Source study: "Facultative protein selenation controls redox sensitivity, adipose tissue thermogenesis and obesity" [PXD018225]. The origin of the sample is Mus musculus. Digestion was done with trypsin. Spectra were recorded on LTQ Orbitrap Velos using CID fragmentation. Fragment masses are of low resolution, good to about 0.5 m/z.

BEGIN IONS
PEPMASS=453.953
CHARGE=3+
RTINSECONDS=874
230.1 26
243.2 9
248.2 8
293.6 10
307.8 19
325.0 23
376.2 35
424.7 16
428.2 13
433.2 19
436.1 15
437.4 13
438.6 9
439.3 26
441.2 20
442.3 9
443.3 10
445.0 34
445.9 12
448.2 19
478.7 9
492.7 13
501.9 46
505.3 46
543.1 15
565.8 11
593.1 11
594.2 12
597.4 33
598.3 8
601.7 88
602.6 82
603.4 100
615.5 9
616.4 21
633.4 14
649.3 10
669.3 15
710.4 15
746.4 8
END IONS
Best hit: [TMT6plex]-VREIQEK[TMT6plex]
Match probability: 0.98
Chemical formula: C54[13C]8H108N14[15N]2O17
Monoisotopic mass: 1358.8287 Da
Explained intensity: 26%
Backbone bonds with an ion: 5 of 6
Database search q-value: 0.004
Observed mass: 1358.837 Da
Assigned peaks:
y_1	376.2
y_2	505.3
y_3	633.4
y_4	746.4
b_2++	243.2
b_3++	307.8
b_5++	428.2
b_6++	492.7
y_3-NH3	616.4
b_3-NH3	597.4
prec-H2O+++	448.2
b_3-NH3 iso1	598.3